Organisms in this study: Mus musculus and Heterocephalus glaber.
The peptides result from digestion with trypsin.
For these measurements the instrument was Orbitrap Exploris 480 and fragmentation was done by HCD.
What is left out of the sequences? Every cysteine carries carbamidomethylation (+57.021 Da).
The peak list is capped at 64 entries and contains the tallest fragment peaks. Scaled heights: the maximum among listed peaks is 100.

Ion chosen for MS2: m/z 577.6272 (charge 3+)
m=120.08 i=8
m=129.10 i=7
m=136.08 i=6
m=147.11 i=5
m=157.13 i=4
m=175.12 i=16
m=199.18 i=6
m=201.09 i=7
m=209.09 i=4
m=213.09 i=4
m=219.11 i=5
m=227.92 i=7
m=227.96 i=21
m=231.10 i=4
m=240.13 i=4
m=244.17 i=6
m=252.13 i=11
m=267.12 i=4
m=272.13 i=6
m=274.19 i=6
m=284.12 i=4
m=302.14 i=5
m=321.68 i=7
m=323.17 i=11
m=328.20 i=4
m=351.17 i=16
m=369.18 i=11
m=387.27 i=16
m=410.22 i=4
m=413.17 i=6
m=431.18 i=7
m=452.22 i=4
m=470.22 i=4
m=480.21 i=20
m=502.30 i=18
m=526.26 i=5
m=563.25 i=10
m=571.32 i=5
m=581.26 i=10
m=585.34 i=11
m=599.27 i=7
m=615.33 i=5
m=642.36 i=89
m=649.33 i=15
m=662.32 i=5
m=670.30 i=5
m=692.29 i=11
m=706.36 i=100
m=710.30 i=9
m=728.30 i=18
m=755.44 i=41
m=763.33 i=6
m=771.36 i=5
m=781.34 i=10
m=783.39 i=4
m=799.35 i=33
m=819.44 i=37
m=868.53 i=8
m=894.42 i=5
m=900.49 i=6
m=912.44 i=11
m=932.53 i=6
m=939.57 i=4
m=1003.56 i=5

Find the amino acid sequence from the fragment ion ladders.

Since the precursor at m/z 577.6272 has charge 3+, its neutral mass is 1729.860 Da.

y series, C-terminal end first, starting from the mass of water plus a proton (19.018):
y1 175.12: +156.10 = R
y2 274.19: +99.07 = V
y3 387.27: +113.08 = L/I
y4 502.30: +115.03 = D
y5 649.33: +147.03 = M(+15.99)
y6 706.36: +57.03 = G
y7 819.44: +113.08 = L/I
y8 932.53: +113.09 = L/I
y9 1003.56: +71.03 = A
Last y -> MH+ (whole peptide): 727.31 = a gap that this step does not resolve

From the N-terminus, the b series, with one proton (1.007) as its origin:
b? 369.18: +368.17 = a gap that this step does not resolve
b? 599.27: +230.09 = a mass that would fit E + T, or M + V
b? 799.35: +200.08 = a mass that would fit A + E
b? 912.44: +113.09 = L/I

Given the precursor mass, the b ion at 599.27 and the y ion at 1003.56 break bonds that are 129.04 apart: E

Result: <gap 368.17><gap 230.09>EALLGM[Oxidation]DLVR, incomplete where a mass is shown. L = Leu or Ile.

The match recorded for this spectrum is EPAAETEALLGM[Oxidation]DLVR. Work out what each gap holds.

368.17 = EPAA (calculated 368.170)
230.09 = ET (calculated 230.090)
Its calculated mass is 1729.856 Da, and the precursor gives 1729.860.

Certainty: 0.99
Peak annotations:
175.12: y1
274.19: y2
387.27: y3
502.30: y4
649.33: y5
706.36: y6
819.44: y7
410.22: y7^2
932.53: y8
1003.56: y9
369.18: b4
599.27: b6
799.35: b8
912.44: b9
585.34: y5-CH4SO
642.36: y6-CH4SO
755.44: y7-CH4SO
868.53: y8-CH4SO
939.57: y9-CH4SO
209.09: b2-H2O
351.17: b4-H2O
480.21: b5-H2O
581.26: b6-H2O
710.30: b7-H2O
781.34: b8-H2O
894.42: b9-H2O
201.09: internal AE
213.09: internal ET-H2O
231.10: internal ET
240.13: internal PAA
272.13: internal AAE
284.12: internal AET-H2O
302.14: internal AET
431.18: internal AETE